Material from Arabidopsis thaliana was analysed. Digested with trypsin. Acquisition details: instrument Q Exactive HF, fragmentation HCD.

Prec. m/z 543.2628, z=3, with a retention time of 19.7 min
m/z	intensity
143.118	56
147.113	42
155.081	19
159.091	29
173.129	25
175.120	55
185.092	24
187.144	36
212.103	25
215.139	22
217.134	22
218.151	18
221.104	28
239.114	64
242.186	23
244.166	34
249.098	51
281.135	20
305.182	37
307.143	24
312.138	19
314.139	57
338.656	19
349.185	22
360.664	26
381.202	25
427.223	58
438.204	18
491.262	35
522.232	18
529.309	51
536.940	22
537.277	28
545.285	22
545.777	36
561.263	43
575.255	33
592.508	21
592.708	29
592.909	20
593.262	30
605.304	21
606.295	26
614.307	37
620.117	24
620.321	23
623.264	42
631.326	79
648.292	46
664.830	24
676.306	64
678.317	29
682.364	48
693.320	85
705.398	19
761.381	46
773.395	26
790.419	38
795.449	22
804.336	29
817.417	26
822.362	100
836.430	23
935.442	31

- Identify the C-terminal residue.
  R (arginine).

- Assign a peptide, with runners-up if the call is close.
  SHHFNPFLSPDSSR [99%]

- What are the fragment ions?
  175.120 -> y1, 281.135 -> y5^2, 312.138 -> b5^2, 349.185 -> y3, 360.664 -> b6^2, 561.263 -> y5, 623.264 -> b5, 648.292 -> y6, 761.381 -> y7

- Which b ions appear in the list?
  b5 and b6.